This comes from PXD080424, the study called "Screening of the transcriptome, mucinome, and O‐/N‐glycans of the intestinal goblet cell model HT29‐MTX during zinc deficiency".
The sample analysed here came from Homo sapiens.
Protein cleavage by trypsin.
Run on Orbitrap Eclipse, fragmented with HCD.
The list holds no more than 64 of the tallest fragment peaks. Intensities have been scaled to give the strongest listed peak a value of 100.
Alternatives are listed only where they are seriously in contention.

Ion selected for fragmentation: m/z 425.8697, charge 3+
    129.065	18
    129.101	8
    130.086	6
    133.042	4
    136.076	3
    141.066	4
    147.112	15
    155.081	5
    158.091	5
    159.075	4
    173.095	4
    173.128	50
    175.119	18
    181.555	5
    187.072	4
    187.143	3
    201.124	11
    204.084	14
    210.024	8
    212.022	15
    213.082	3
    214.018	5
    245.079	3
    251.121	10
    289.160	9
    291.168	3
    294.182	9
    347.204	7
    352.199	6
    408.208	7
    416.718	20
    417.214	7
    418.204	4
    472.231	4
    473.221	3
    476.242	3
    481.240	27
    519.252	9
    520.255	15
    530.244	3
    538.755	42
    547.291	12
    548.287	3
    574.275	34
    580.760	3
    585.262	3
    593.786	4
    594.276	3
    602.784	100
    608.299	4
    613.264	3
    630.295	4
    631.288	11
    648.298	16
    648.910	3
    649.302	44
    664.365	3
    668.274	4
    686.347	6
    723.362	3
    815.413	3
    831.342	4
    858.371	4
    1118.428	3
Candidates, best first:
1) AGADEERAETAR, confident, 99%
Mods: none
Calculated monoisotopic mass: 1274.5851 Da
Matched intensity: 49%
Backbone bonds with an ion: 10 of 11
Protein's organism: Homo sapiens
Explained peaks:
| m/z | ion |
|---|---|
| 129.065 | b2 |
| 158.091 | y1-NH3 |
| 175.119 | y1 |
| 187.072 | int(AD) |
| 245.079 | int(DE) |
| 347.204 | y3 |
| 352.199 | y6²⁺ |
| 408.208 | y7-NH3²⁺ |
| 416.718 | y7²⁺ |
| 472.231 | y8-H2O²⁺ |
| 476.242 | y4 |
| 481.240 | y8²⁺ |
| 530.244 | y9-NH3²⁺ |
| 538.755 | y9²⁺ |
| 547.291 | y5 |
| 574.275 | y10²⁺ |
| 593.786 | y11-H2O²⁺ |
| 594.276 | y11-NH3²⁺ |
| 602.784 | y11²⁺ |
| 686.347 | y6-NH3 |
| 815.413 | y7-NH3 |